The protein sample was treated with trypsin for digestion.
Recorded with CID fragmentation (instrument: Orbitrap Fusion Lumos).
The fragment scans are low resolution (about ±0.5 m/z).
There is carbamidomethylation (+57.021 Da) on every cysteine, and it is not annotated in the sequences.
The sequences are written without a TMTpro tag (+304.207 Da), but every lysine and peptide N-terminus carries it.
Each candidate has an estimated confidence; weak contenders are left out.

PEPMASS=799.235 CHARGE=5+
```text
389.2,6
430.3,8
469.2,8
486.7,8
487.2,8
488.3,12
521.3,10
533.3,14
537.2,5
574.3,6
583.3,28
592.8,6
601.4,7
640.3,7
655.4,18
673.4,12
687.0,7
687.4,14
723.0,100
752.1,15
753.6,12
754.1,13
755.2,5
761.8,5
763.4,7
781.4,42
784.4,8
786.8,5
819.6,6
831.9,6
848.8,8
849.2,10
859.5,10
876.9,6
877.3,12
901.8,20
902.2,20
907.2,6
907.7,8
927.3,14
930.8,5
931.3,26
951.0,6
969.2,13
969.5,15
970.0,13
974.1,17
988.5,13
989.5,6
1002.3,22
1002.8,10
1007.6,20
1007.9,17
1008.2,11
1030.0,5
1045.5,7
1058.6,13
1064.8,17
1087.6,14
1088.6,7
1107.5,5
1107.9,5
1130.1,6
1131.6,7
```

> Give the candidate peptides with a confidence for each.
TPAVEGLTEAEEEELRAELTKVEEEIVTLR
Match confidence: 99%
Alternative assignments: nothing close

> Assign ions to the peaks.
389.2 y3 | 430.3 y7^2 or b6^2 | 488.3 y4 | 574.3 b3 | 583.3 y5-H2O | 601.4 y5 | 655.4 b4-H2O | 673.4 b4 | 784.4 b5-H2O | 859.5 y7 or b6 | 974.1 y22^3 | 988.5 y8 | 989.5 y8+i | 1030.0 b16^2 | 1087.6 y9 | 1088.6 y9+i | 1130.1 b18^2

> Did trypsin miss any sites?
Missed sites: 2, after R16 and K21.

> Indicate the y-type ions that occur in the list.
y3, y4, y5, y8, y9 and y22.

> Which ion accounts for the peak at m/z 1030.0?
Ion: b16^2. m/z: 1030.0. Corresponds to the first 16 residues (TPAVEGLTEAEEEELR), charge 2+.

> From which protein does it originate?
Tumor protein D54 (TPD52L2, O43399), residues 35 to 64.